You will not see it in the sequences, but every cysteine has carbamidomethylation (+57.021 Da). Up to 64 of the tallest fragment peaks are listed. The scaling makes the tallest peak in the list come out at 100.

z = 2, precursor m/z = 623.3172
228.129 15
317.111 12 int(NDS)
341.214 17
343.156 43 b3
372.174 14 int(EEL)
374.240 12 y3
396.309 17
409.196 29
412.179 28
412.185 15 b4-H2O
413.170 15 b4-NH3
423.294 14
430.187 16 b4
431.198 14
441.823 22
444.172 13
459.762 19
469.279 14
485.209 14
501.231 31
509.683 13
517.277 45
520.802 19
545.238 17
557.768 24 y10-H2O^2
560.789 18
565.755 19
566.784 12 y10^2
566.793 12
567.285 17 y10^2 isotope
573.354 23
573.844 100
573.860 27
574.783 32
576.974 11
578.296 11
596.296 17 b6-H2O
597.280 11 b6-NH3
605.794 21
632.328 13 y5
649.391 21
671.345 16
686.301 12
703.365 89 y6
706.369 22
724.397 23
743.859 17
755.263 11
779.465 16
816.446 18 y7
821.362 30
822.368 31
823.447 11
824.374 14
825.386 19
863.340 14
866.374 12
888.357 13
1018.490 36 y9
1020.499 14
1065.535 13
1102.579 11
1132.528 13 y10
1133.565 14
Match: LNDSIAEELNK
Probability: 0.99
Calculated mass: 1244.6248 Da
Mass error: -4.0 ppm
Bonds covered: 7 of 10
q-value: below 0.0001
Protein: DNA-directed RNA polymerase III subunit RPC8 (POLR3H, Q9Y535)
Protein positions: 22-32
Species: Homo sapiens
Neutral mass: 1244.620 Da
Residues whose order the peaks leave open: L9-K11

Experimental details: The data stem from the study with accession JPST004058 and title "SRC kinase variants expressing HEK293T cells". The sample derives from Homo sapiens. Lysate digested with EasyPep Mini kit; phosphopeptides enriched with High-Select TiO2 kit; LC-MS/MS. Proteins were proteolysed with trypsin.